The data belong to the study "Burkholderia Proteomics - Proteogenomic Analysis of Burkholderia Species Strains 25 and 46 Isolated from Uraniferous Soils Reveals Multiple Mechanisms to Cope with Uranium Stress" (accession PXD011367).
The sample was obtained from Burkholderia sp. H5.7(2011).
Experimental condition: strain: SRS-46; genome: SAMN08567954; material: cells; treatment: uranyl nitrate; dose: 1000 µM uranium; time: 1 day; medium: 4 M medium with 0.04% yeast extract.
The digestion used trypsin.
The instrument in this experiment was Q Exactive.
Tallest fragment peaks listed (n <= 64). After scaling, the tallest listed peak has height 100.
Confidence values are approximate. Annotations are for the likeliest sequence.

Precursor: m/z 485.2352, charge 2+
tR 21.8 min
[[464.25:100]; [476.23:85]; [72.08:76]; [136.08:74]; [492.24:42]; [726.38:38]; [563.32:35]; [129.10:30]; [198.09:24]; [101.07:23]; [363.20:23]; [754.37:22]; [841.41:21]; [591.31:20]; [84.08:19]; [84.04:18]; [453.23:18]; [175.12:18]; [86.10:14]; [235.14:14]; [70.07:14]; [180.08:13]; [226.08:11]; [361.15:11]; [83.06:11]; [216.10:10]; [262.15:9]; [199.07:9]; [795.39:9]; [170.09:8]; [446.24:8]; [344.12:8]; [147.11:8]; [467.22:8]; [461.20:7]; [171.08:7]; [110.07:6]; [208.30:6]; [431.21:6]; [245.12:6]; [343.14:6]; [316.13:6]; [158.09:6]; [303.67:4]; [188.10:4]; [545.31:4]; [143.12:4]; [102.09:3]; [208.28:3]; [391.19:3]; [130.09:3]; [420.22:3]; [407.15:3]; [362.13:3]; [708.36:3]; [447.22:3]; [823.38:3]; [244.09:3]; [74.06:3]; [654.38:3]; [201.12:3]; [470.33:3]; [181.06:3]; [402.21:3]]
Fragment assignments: no assignments
Peptide call: unknown
Neutral mass: 968.456 Da